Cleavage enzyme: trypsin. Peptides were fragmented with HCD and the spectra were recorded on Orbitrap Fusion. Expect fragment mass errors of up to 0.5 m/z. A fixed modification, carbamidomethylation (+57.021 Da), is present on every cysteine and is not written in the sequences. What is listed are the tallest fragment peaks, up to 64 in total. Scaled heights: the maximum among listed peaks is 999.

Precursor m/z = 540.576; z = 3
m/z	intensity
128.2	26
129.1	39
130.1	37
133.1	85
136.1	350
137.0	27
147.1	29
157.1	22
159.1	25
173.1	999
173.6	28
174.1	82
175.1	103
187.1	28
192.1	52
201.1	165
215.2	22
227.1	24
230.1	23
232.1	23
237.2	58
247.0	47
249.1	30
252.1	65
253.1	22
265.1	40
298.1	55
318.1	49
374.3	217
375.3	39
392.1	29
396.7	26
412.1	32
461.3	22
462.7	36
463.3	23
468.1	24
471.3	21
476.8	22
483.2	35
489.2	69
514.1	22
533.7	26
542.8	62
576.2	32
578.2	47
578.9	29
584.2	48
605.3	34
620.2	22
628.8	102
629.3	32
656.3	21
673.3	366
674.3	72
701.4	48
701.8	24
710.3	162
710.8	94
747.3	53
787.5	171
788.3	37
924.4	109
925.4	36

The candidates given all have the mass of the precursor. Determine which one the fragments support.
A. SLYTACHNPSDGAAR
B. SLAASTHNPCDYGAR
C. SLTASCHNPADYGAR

Choose A, SLYTACHNPSDGAAR. In terms of matched b and y ions, the counts are 15 for A, 6 for B and 6 for C.

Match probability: 0.99
Identified fragments: 175.1 y1; 374.3 y4; 489.2 y5; 576.2 y6; 673.3 y7; 787.5 y8; 924.4 y9; 462.7 y9^2; 542.8 y10^2; 578.2 y11^2; 628.8 y12^2; 710.3 y13^2; 201.1 b2; 157.1 y1-H2O; 173.1 a2; 136.1 Imm-Y; 375.3 y4 M+1; 674.3 y7 M+1; 788.3 y8 M+1; 925.4 y9 M+1